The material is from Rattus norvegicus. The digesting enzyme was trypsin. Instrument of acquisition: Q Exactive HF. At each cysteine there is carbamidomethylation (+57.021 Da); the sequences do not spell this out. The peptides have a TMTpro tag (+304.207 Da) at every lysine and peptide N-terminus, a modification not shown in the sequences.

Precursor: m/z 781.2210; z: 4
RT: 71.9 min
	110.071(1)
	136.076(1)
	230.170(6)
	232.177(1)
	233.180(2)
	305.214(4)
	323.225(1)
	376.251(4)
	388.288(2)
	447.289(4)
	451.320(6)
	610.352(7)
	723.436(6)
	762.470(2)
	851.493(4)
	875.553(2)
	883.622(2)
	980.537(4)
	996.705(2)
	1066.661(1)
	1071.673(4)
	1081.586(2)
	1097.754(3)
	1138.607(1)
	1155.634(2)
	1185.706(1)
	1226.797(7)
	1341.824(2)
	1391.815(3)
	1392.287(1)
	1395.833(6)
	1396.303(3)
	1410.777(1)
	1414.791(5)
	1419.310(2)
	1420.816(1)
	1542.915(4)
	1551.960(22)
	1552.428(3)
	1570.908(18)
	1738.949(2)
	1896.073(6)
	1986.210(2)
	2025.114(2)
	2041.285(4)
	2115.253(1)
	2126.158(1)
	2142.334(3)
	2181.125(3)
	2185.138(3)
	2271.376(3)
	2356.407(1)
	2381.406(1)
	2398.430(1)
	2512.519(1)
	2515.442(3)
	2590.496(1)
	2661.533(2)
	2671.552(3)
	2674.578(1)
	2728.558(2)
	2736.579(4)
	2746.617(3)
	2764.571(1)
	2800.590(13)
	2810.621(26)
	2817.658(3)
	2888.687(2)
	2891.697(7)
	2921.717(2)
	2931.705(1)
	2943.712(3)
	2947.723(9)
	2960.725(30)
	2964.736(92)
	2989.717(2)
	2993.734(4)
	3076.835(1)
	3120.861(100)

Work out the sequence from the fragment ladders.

Precursor m/z 781.2210, charge 4+, neutral mass 3120.855 Da.

From the C-terminus, the y series, with water plus one proton (19.018) as its origin:
y1 451.320: +432.302 = K(+304.21)
y2 883.622: +432.302 = K(+304.21)
y3 996.705: +113.083 = L/I
y4 1097.754: +101.049 = T
y5 1226.797: +129.043 = E
y6 1341.824: +115.027 = D
y8 1551.960: +210.136 = a gap (could be L/I + P, in either order)
y10 2041.285: +489.325 = a gap (could be G + K(+304.21), in either order)
y11 2142.334: +101.049 = T
y12 2271.376: +129.042 = E
y14 2512.519: +241.143 = a gap (could be L/I + Q, in either order)
y16 2746.617: +234.098 = a gap (could be A + Y, or F + S, or H + P, in either order)
Between the last y ion and the whole peptide (MH+): 375.25 = A with the terminal +304.21

b ions: N-terminus first, starting mass one proton (1.007):
b1 376.251: +375.244 = A with the terminal +304.21
b2 447.289: +71.038 = A
b3 610.352: +163.063 = Y
b4 723.436: +113.084 = L/I
b5 851.493: +128.057 = Q
b6 980.537: +129.044 = E
b7 1081.586: +101.049 = T
b8 1138.607: +57.021 = G
b9 1570.908: +432.301 = K(+304.21)
b? 1896.073: +325.165 = an unread stretch
b? 2025.114: +129.041 = E
b? 2126.158: +101.044 = T
b? 2671.552: +545.394 = a gap (could be K(+304.21) + L/I, in either order)
From the final b ion to the whole peptide (MH+ minus water): 432.30 = K(+304.21)

Partial sequence: AAYLQETGK<gap 210.136>DETLKK. Read L as L or I.

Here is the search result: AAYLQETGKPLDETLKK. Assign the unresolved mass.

PL weighs 210.137, for the gap of 210.136.
Peptide mass: 3120.854 Da (calculated).

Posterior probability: 99%
Matched peaks:
m/z 136.08: imm Y
m/z 305.21: cleaved tag
m/z 376.25: b1
m/z 447.29: b2
m/z 451.32: y1
m/z 610.35: b3
m/z 723.44: b4
m/z 851.49: b5
m/z 883.62: y2
m/z 980.54: b6
m/z 996.71: y3
m/z 1071.67: y11++
m/z 1081.59: b7
m/z 1097.75: y4
m/z 1138.61: b8
m/z 1226.80: y5
m/z 1341.82: y6
m/z 1542.92: a9
m/z 1551.96: y8
m/z 1570.91: b9
m/z 1896.07: b12
m/z 2025.11: b13
m/z 2041.29: y10
m/z 2126.16: b14
m/z 2142.33: y11
m/z 2271.38: y12
m/z 2381.41: y13-H2O
m/z 2512.52: y14
m/z 2671.55: b16
m/z 2746.62: y16